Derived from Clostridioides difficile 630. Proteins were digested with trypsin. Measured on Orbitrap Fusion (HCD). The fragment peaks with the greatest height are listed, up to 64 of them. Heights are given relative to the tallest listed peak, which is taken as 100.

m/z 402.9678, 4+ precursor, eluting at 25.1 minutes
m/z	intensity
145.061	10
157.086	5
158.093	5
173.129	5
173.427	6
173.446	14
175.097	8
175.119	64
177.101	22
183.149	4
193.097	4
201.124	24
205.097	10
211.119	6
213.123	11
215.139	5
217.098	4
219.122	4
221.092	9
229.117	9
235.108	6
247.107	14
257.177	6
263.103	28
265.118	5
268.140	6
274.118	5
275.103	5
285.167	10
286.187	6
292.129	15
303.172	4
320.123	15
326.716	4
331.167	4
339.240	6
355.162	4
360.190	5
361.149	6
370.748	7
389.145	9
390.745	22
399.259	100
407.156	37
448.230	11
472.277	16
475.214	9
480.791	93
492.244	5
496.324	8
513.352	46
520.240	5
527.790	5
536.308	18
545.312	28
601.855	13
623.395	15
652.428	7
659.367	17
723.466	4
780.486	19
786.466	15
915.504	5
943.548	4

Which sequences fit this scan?
SGFDLEYGARPLKR
Confidence in the match: 0.99

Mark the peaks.
175.119 is y1 +R | 513.352 is y4 +PLK | 257.177 is y4^2 | 370.748 is y6^2 +AR | 399.259 is y7^2 +G | 480.791 is y8^2 +Y | 545.312 is y9^2 +E | 601.855 is y10^2 +L | 659.367 is y11^2 +D | 145.061 is b2 +SG | 292.129 is b3 +F | 407.156 is b4 +D | 520.240 is b5 +L | 158.093 is y1-NH3 | 286.187 is y2-NH3 | 496.324 is y4-NH3 | 652.428 is y5-NH3 | 326.716 is y5-NH3^2 | 723.466 is y6-NH3 | 780.486 is y7-NH3 | 390.745 is y7-NH3^2 | 943.548 is y8-NH3 | 472.277 is y8-NH3^2 | 536.308 is y9-H2O^2 | 274.118 is b3-H2O | 389.145 is b4-H2O | 492.244 is a5 | 177.101 is internal GF-CO | 193.097 is internal YG-CO | 201.124 is internal DL-CO | 205.097 is internal GF | 221.092 is internal YG | 229.117 is internal DL | 235.108 is internal FD-CO | 263.103 is internal FD | 285.167 is internal GAR | 320.123 is internal GFD | 339.240 is internal PLK | 448.230 is internal YGAR

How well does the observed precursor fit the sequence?
The computed m/z is 402.9678; the error is therefore +0.1 ppm.

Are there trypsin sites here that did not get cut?
The missed-cleavage count is 1, with no cut after K13.

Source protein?
Class III stress response-related ATPase, AAA+ superfamily (clpC, Q18CA9), residues 763 to 776.

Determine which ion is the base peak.
The peak at m/z 399.259 belongs to y7^2, i.e. the last 7 residues (GARPLKR), charge 2+.